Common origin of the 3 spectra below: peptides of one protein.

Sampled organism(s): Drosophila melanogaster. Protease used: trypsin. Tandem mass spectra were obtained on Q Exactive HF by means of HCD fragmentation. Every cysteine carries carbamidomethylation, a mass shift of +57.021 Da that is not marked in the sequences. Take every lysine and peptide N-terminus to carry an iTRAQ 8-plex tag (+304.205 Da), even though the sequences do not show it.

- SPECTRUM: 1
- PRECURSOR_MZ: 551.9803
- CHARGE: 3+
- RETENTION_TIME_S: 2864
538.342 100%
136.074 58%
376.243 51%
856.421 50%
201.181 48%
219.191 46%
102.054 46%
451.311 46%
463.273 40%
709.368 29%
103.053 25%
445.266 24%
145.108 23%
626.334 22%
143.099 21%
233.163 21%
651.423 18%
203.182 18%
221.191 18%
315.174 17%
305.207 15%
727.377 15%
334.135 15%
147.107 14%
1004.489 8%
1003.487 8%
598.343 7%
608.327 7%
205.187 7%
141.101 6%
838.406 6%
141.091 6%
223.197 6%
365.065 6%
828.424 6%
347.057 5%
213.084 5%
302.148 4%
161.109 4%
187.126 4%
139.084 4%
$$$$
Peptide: ASYTEFISK (99%)
Peak labels: 102.054 imm E, 136.074 imm Y, 305.207 whole tag, 376.243 b1, 445.266 b2-H2O, 451.311 y1, 463.273 b2, 538.342 y2, 598.343 a3, 608.327 b3-H2O, 626.334 b3, 651.423 y3, 709.368 b4-H2O, 727.377 b4, 828.424 a5, 838.406 b5-H2O, 856.421 b5, 1003.487 b6, 1004.489 b6 iso1

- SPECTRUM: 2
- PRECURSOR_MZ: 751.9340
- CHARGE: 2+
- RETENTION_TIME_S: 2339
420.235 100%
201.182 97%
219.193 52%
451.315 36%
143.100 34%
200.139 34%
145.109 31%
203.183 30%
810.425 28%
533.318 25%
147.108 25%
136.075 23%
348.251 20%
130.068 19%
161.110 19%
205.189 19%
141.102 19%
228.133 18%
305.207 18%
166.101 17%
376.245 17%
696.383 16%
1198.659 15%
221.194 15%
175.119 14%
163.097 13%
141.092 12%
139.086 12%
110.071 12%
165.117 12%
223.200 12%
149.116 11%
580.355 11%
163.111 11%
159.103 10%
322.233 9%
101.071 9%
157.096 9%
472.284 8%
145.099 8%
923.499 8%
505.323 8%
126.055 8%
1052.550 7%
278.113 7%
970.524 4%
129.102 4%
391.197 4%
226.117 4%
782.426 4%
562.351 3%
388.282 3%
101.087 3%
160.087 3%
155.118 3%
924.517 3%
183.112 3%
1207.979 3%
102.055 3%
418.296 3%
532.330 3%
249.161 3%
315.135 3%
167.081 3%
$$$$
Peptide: DIYNIEK (99%)
Peak labels: 102.055 imm E, 136.075 imm Y, 305.207 whole tag, 391.197 int. IYN, 420.235 b1, 451.315 y1, 505.323 a2, 533.318 b2, 562.351 y2-H2O, 580.355 y2, 696.383 b3, 782.426 a4, 810.425 b4, 923.499 b5, 1052.550 b6

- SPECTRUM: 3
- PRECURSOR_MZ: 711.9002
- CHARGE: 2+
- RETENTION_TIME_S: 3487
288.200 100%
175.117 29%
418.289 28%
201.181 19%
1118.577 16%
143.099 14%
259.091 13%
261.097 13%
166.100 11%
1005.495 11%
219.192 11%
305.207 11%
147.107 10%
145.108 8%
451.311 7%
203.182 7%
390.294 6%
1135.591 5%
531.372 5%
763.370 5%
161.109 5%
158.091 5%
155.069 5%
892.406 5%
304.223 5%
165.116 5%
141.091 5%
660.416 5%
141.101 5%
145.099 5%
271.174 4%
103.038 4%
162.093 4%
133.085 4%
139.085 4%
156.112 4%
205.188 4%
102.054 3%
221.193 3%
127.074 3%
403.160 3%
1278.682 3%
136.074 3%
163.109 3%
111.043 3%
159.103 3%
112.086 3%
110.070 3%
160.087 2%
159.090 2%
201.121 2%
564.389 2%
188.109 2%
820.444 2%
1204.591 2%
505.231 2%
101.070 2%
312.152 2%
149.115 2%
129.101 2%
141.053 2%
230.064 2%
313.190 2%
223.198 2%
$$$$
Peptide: ILECLSDIR (99%)
Peak labels: 102.054 imm E, 112.086 imm R-NH3, 158.091 y1-NH3, 175.117 y1, 201.121 int. LS, 271.174 y2-NH3, 288.200 y2, 305.207 whole tag, 390.294 a1, 403.160 int. LEC, 418.289 b1, 531.372 b2, 660.416 b3, 763.370 y6, 820.444 b4, 892.406 y7, 1005.495 y8, 1135.591 b7

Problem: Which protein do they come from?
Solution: AT14585p (mil, Q9VAZ1).

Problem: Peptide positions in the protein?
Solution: DIYNIEK (54-60), ASYTEFISK (104-112), ILECLSDIR (117-125).

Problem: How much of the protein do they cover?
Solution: Together they cover 25 out of 283 residues (9%).